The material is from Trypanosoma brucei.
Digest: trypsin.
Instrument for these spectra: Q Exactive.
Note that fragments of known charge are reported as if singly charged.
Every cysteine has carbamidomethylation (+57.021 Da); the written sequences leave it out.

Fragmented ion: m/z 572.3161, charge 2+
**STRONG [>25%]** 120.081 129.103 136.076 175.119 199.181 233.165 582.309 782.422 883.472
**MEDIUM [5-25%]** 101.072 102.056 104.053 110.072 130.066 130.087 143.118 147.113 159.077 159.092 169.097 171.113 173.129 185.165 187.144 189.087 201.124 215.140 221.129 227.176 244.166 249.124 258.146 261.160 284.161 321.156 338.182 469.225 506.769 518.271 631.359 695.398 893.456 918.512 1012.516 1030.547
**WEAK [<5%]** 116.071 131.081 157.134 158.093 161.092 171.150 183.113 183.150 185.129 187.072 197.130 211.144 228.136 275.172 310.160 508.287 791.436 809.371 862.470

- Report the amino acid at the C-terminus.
  R = arginine.

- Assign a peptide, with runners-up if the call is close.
  IFTSILMYR, probability 99%

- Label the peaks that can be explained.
  y1 at 175.119, y2 at 338.182, y3 at 469.225, y4 at 582.309, y5 at 695.398, y6 at 782.422, y7 at 883.472, y8 at 1030.547, b2 at 261.160, y1-NH3 at 158.093, y2-NH3 at 321.156, y8-H2O at 1012.516, y8-H2O^2+ at 506.769, a2 at 233.165, TS-CO internal at 161.092, SI-CO internal at 173.129, SI-H2O internal at 183.113, TS internal at 189.087, IL-CO internal at 199.181, SI internal at 201.124, FT-CO internal at 221.129, IL internal at 227.176, FT internal at 249.124, M immonium at 104.053, F immonium at 120.081, Y immonium at 136.076